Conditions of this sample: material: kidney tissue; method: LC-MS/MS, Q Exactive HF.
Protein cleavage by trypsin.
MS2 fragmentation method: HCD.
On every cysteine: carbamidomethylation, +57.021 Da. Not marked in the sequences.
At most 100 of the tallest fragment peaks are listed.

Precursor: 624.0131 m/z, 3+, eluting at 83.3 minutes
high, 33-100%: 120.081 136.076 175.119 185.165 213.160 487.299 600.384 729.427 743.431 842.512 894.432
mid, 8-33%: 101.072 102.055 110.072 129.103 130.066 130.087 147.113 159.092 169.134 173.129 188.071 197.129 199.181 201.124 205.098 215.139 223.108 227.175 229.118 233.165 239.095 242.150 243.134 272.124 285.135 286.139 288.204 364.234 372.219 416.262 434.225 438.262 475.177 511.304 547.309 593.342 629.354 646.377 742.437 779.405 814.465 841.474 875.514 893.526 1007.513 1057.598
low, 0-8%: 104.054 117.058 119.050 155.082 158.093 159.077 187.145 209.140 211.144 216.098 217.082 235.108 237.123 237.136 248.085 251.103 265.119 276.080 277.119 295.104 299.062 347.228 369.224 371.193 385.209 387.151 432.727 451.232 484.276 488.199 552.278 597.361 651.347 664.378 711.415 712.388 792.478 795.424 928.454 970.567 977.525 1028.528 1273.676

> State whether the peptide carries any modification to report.
Nope.

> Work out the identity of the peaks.
y1 at 175.119 | y2 at 288.204 | y3 at 416.262 | y4 at 487.299 | y5 at 600.384 | y6 at 729.427 | y7 at 842.512 | y8 at 970.567 | y9 at 1057.598 | y11 at 1273.676 | b2 at 213.160 | b6 at 597.361 | b7 at 712.388 | b10 at 1028.528 | y1-NH3 at 158.093 | y6-H2O at 711.415 | b8-H2O at 795.424 | a2 at 185.165 | DGV internal at 272.124 | LDG internal at 286.139 | QLE internal at 371.193 | LDGV internal at 385.209 | DGVD internal at 387.151 | QLEL internal at 484.276 | imm. Q at 101.072 | imm. E at 102.055

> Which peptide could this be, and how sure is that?
VLLDGVDTSQLELAQLR
Posterior probability: 0.99
Alternative assignments: nothing close

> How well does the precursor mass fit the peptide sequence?
Referenced to the computed m/z of 624.0142, the error is -1.7 ppm.